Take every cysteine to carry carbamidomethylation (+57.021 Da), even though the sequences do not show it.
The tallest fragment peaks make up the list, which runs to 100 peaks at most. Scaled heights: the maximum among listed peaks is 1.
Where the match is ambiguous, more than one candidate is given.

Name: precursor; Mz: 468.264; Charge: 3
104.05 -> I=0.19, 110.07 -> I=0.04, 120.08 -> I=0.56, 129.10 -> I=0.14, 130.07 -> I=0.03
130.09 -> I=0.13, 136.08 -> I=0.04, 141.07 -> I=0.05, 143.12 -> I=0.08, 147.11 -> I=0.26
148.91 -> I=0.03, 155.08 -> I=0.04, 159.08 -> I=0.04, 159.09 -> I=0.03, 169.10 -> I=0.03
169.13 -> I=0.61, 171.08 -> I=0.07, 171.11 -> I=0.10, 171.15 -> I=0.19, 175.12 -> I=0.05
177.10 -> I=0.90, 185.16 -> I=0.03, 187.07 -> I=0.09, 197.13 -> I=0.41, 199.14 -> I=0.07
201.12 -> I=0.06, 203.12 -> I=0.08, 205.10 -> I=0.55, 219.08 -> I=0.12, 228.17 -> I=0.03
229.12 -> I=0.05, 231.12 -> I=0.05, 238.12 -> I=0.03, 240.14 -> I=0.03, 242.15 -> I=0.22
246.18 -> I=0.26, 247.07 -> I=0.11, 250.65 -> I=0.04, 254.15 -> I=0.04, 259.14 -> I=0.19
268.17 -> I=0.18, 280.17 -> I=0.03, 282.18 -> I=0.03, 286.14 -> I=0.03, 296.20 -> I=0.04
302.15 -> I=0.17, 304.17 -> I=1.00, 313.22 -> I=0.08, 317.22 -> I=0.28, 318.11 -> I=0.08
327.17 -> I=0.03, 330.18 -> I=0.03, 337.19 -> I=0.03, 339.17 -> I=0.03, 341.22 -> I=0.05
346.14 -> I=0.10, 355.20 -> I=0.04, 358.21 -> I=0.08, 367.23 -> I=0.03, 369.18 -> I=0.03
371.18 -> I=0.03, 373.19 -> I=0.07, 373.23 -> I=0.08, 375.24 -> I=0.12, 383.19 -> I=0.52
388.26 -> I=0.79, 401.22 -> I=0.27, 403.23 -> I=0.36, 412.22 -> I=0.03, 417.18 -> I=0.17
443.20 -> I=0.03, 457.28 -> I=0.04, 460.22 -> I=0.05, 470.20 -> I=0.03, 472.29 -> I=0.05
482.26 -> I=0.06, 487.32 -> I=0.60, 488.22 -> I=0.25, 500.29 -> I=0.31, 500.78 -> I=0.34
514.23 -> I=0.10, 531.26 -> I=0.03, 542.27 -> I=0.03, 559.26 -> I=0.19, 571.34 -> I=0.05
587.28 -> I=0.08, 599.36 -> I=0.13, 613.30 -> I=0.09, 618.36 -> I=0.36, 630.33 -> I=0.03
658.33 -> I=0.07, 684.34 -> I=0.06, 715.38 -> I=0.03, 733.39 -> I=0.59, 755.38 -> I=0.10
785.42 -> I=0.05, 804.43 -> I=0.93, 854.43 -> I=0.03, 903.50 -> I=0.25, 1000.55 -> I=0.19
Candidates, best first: {"GFVVPVADMVAAVK": "secure"}
Mods: none; Monoisotopic mass: 1401.7690 Da; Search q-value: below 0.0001; Protein match: Transmembrane protein (TGME49_258870, S8F787); Residues: 487-500; Species: Toxoplasma gondii; Measured neutral mass: 1401.770 Da; Order taken from the database: G1-F2
Matched peaks: 104.05 imm. M | 120.08 imm. F | 129.10 y1-18 | 130.09 y1-17 | 143.12 internal VA-28 | 147.11 y1 | 159.08 internal AD-28 | 169.13 internal VP-28 | 171.11 internal VA | 171.15 internal VV-28 | 177.10 a2 | 187.07 internal AD | 197.13 internal VP | 199.14 internal VV | 203.12 internal MV-28 | 205.10 b2 | 219.08 internal DM-28 | 228.17 y2-18 | 231.12 internal MV | 242.15 internal VAA | 246.18 y2 | 247.07 internal DM | 268.17 internal PVA | 286.14 internal VAD | 296.20 internal VVP | 302.15 internal MVA | 304.17 b3 | 317.22 y3 | 318.11 internal ADM | 341.22 internal VAAV | 346.14 internal DMV | 367.23 internal VPVA | 373.19 internal MVAA | 375.24 a4 | 383.19 internal PVAD | 388.26 y4 | 403.23 b4 | 417.18 internal VADM | 472.29 a5 | 487.32 y5 | 500.29 b5 | 500.78 y10^2 | 514.23 internal PVADM | 599.36 b6 | 613.30 internal PVADMV | 618.36 y6 | 715.38 y7-18 | 733.39 y7 | 785.42 b8 | 804.43 y8 | 903.50 y9 | 1000.55 y10

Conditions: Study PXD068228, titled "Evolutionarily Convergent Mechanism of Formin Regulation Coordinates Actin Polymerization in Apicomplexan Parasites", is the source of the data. The sample derives from Toxoplasma gondii ME49. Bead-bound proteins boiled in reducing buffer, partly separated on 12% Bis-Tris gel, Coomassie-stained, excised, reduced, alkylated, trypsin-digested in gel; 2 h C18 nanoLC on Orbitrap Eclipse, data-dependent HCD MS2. Experimental condition: strain: ME49; extract: in-gel tryptic digest. The digesting enzyme was trypsin. Spectrometer: Orbitrap Eclipse.